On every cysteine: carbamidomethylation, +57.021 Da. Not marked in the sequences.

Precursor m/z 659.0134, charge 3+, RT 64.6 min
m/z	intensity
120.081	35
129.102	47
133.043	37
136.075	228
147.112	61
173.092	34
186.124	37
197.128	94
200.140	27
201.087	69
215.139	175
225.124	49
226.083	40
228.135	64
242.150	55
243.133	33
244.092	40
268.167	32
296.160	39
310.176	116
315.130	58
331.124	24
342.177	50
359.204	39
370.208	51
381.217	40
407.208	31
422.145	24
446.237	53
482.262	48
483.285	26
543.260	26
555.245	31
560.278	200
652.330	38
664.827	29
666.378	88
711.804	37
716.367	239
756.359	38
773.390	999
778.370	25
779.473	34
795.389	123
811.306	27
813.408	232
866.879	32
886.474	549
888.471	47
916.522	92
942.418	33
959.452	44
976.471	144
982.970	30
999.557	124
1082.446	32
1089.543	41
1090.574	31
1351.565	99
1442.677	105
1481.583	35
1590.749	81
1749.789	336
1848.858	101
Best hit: LQQLSNEYILGGVNSPSR
Probability: 0.99
Modifications: none
Matched intensity: 56%
Interpreted peaks: 773.390 y8+, 886.474 y9+, 716.367 y7+, 813.408 b7+, 136.075 imm Y, 560.278 y5+, 976.471 b8+, 999.557 y10+, 228.135 internal LGG, 242.150 b2+, 446.237 y4+, 370.208 b3+, 342.177 y3-NH3+, 225.124 b2-NH3+, 959.452 b8-NH3+, 244.092 internal NE, 226.083 internal NE-H2O, 359.204 y3+, 756.359 y8-NH3+, 331.124 internal SNE

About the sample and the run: Taxonomy: Staphylococcus aureus. The proteins were cleaved with trypsin. What were the spectra measured on? Orbitrap Fusion Lumos.